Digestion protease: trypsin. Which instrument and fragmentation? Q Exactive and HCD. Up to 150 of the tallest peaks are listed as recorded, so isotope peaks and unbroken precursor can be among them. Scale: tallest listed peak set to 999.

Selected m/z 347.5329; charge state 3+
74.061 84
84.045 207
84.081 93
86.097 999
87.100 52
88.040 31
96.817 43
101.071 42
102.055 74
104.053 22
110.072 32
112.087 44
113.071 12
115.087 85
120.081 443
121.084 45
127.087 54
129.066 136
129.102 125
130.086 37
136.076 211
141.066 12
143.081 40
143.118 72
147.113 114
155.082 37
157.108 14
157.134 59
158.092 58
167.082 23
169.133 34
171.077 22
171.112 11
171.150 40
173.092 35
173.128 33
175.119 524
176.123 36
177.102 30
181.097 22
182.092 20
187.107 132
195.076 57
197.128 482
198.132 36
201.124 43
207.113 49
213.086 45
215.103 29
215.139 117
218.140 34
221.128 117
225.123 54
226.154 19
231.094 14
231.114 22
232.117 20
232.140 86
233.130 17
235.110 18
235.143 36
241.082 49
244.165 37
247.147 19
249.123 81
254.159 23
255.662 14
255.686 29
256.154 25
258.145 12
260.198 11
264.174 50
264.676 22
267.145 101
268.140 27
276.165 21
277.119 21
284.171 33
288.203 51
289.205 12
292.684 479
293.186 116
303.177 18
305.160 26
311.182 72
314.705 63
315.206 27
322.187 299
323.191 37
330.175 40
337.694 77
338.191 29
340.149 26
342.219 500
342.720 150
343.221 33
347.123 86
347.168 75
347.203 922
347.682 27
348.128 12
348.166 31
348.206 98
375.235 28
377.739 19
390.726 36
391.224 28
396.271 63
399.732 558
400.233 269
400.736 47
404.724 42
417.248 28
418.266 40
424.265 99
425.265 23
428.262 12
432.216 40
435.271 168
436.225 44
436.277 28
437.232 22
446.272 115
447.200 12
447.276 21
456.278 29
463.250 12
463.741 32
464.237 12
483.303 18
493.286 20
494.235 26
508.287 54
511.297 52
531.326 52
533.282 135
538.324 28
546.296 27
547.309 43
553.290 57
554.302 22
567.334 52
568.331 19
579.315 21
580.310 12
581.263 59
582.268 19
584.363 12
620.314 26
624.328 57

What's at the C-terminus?
Arginine (R)

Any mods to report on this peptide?
No modification to report.

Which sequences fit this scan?
- EIDVGPVRR, probability 0.99

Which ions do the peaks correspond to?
{"175.119": "y1", "264.174": "y4++", "584.363": "y5", "292.684": "y5++", "342.219": "y6++", "399.732": "y7++", "456.278": "y8++", "157.108": "y1-H2O", "158.092": "y1-NH3", "255.662": "y4-NH3++", "567.334": "y5-NH3", "284.171": "y5-NH3++", "390.726": "y7-H2O++", "225.123": "b2-H2O", "340.149": "b3-H2O", "102.055": "a1", "215.139": "a2", "84.045": "immonium E-H2O", "86.097": "immonium L/I", "88.040": "immonium D", "112.087": "immonium R-NH3", "87.100": "immonium L/I M+1", "176.123": "y1 M+1", "264.676": "y4++ M+1", "293.186": "y5++ M+1", "342.720": "y6++ M+1", "343.221": "y6++ M+2", "391.224": "y7-H2O++ M+1", "400.233": "y7++ M+1", "400.736": "y7++ M+2"}

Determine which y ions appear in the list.
y1, y4, y5, y6, y7 and y8.

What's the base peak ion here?
For m/z 86.097, the assignment is immonium L/I: the immonium ion of leucine or isoleucine.

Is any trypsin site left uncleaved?
1 found, after R8.